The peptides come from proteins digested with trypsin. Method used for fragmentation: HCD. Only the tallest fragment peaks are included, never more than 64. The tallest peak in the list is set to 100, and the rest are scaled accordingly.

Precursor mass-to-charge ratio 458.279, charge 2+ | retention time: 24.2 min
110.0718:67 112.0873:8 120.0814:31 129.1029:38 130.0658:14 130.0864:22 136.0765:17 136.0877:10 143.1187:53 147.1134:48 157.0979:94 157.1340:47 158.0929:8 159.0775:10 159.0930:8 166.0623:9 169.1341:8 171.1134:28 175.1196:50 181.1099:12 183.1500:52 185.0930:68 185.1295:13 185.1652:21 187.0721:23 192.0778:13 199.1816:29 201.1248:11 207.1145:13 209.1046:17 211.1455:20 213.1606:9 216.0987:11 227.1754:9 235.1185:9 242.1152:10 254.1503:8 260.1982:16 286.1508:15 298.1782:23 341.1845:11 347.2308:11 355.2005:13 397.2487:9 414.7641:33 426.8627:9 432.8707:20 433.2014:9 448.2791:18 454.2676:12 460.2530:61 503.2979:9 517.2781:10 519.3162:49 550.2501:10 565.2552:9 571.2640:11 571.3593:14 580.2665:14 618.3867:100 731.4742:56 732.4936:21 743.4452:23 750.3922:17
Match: SPIVATSIK
Posterior probability: 99%
Mods: none; Cleavages seen: 8 of 8; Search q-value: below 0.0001; Precursor neutral mass: 914.543 Da
Annotation: [(129.1029, "y1-H2O"), (130.0864, "y1-NH3"), (147.1134, "y1"), (157.0979, "a2"), (185.0930, "b2"), (260.1982, "y2"), (298.1782, "b3"), (347.2308, "y3"), (397.2487, "b4"), (414.7641, "y8(2+)"), (448.2791, "y4"), (519.3162, "y5"), (618.3867, "y6"), (731.4742, "y7")]